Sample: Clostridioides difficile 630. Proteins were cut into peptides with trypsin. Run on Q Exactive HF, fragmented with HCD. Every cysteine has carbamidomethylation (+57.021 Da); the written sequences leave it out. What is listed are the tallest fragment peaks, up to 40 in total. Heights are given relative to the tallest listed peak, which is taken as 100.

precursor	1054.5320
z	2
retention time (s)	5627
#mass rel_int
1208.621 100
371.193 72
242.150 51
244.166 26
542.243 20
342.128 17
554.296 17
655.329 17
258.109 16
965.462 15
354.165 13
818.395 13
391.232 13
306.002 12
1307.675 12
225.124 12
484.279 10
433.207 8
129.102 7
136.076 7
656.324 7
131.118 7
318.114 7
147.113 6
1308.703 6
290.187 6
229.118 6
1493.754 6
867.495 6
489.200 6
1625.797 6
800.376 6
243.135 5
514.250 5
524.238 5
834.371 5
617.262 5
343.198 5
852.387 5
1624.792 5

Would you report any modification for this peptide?
Negative.

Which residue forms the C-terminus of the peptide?
That is lysine (K).

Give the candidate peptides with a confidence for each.
LQEIMDAVPEDSIIYFPK, probability 0.99

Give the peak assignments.
y1-H2O at 129.102, imm Y at 136.076, y1 at 147.113, b2-NH3 at 225.124, b2 at 242.150, int(EI) at 243.135, y2 at 244.166, int(QE) at 258.109, int(MDA) at 318.114, int(PED) at 342.128, a3 at 343.198, b3-NH3 at 354.165, b3 at 371.193, y3 at 391.232, b4 at 484.279, int(EIMD) at 489.200, int(PEDSI) at 542.243, y4 at 554.296, int(PEDSII) at 655.329, y7 at 867.495, y10 at 1208.621, y11 at 1307.675, y13 at 1493.754, y14 at 1624.792, y14 13C at 1625.797

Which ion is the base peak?
You are looking at y10 at m/z 1208.621, which corresponds to the last 10 residues (PEDSIIYFPK), charge 1+.